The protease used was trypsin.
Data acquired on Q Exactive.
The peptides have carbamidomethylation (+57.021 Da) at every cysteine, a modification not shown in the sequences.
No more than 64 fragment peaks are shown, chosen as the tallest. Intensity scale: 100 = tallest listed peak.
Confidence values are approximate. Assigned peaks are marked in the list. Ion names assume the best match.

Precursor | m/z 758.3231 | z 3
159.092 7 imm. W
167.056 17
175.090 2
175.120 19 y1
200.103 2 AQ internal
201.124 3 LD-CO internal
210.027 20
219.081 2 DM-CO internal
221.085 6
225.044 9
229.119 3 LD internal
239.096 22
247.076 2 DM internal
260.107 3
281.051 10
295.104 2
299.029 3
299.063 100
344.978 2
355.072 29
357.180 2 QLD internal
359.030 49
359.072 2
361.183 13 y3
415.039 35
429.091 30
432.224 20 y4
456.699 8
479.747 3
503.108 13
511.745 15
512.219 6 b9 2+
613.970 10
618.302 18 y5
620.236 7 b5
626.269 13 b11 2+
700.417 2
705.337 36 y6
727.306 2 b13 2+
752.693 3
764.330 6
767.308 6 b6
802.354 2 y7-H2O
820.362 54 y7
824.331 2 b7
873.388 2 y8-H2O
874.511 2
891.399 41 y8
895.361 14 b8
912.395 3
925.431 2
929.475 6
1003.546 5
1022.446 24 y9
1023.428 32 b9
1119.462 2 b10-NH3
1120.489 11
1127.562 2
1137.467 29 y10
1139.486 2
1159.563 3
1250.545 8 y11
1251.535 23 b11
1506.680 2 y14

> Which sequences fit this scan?
* MGYMHFGAQLDMADSWAGER, 99%

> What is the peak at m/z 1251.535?
The identity of the m/z 1251.535 peak is b11: the first 11 residues (MGYMHFGAQLD), charge 1+.

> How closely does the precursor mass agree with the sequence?
Calculated m/z 758.3239 implies an error of -1.1 ppm.

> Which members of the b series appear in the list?
b5, b6, b7, b8, b9, b11 and b13.

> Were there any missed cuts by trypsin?
None present.